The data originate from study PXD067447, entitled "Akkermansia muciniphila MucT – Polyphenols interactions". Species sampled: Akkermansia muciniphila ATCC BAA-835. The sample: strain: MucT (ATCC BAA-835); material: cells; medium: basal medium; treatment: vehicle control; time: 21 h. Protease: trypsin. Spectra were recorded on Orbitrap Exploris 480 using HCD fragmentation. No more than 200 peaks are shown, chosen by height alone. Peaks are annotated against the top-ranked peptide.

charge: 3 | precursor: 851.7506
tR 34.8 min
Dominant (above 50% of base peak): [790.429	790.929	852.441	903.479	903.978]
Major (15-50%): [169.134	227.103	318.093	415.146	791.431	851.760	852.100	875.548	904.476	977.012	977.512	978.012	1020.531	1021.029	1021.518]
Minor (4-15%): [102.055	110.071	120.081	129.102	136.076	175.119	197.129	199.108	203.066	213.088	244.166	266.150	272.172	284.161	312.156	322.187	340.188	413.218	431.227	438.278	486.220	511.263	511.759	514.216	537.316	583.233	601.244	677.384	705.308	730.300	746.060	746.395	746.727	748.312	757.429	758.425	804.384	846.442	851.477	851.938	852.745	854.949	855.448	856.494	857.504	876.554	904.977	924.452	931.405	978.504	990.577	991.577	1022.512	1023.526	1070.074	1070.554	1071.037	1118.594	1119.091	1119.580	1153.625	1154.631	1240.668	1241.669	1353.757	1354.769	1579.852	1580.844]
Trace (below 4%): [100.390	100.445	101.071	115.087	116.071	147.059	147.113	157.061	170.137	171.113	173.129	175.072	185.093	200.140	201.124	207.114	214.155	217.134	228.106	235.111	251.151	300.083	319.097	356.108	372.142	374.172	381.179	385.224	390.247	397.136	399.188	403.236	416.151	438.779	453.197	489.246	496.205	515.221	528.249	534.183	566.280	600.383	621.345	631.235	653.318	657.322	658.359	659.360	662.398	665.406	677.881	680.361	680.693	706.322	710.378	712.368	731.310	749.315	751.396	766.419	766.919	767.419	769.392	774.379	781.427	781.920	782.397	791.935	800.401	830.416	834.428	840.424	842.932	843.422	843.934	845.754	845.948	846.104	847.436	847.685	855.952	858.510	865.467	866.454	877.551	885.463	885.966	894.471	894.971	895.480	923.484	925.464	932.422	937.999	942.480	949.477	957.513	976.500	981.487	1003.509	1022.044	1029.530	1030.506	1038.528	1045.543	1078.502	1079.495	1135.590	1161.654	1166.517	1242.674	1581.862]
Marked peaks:
y(1)+: 175.119
y(3)+: 390.247
y(4)+: 537.316
y(5)+: 665.406
y(7)+: 875.548
y(7)++: 438.278
y(8)+: 990.577
y(9)+: 1153.625
y(10)+: 1240.668
y(11)+: 1353.757
y(11)++: 677.384
y(13)+: 1579.852
y(13)++: 790.429
y(14)++: 854.949
y(15)++: 903.479
y(16)++: 977.012
y(17)++: 1020.531
y(18)++: 1070.074
y(19)++: 1118.594
y(19)+++: 746.060
b(2)+: 203.066
b(3)+: 318.093
b(4)+: 415.146
b(5)+: 514.216
b(6)+: 601.244
b(7)+: 748.312
y(13)-H2O++: 781.427
y(13)-NH3++: 781.920
y(14)-H2O++: 845.948
y(14)-NH3++: 846.442
y(15)-H2O++: 894.471
y(15)-NH3++: 894.971
b(3)-H2O+: 300.083
b(4)-H2O+: 397.136
b(5)-H2O+: 496.205
b(6)-H2O+: 583.233
b(7)-H2O+: 730.300
a(2)+: 175.072
a(5)+: 486.220
p-H2O+++: 845.754
p+++: 851.760
int. PV-CO: 169.134
int. LS-CO: 173.129
int. DP-CO: 185.093
int. PV: 197.129
int. PE-CO: 199.108
int. LS: 201.124
int. DP: 213.088
int. PE: 227.103
int. PVS-H2O: 266.150
int. PVS: 284.161
int. DPV: 312.156
int. PEL: 340.188
int. FPE: 374.172
int. DPVS: 399.188
int. PVSF: 431.227
int. PEPE: 453.197
int. PEPEL: 566.280
int. PEPELS: 653.318
int. PVSFPE: 657.322
int. PELSYD: 705.308
imm. E: 102.055
imm. F: 120.081
imm. Y: 136.076
int. PV-CO 13C: 170.137
int. PE 13C: 228.106
b(3)+ 13C: 319.097
b(4)+ 13C: 416.151
y(7)++ 13C: 438.779
b(5)+ 13C: 515.221
y(11)++ 13C: 677.881
y(19)+++ 13C: 746.395
y(19)+++ 13C2: 746.727
b(7)+ 13C: 749.315
y(13)++ 13C: 790.929
y(13)++ 13C2: 791.431
y(13)++ 13C3: 791.935
p+++ 13C: 852.100
p+++ 13C2: 852.441
y(14)++ 13C: 855.448
y(14)++ 13C2: 855.952
y(7)+ 13C: 876.554
y(7)+ 13C2: 877.551
y(15)-NH3++ 13C: 895.480
y(15)++ 13C: 903.978
y(15)++ 13C2: 904.476
y(15)++ 13C3: 904.977
y(16)++ 13C: 977.512
y(16)++ 13C2: 978.012
y(8)+ 13C: 991.577
y(17)++ 13C: 1021.029
y(19)++ 13C: 1119.091
y(9)+ 13C: 1154.631
y(10)+ 13C: 1241.669
y(10)+ 13C2: 1242.674
y(11)+ 13C: 1354.769
y(13)+ 13C: 1580.844
Shortlist: {"SDDPVSFPEPELSYDPLKFSKR": "90%"}
Modified residues: none; Formula: C116H173N27O38; Theoretical neutral mass: 2552.2435 Da; Error: -5.3 ppm; Bonds covered: 17 of 21; From protein: 4-hydroxy-3-methylbut-2-en-1-yl diphosphate synthase (flavodoxin) (ispG, B2UKT9); Residues: 300-321; Organism: Akkermansia muciniphila; Order taken from the database: S1-D2, P10-E11, P16-L17, S20-K21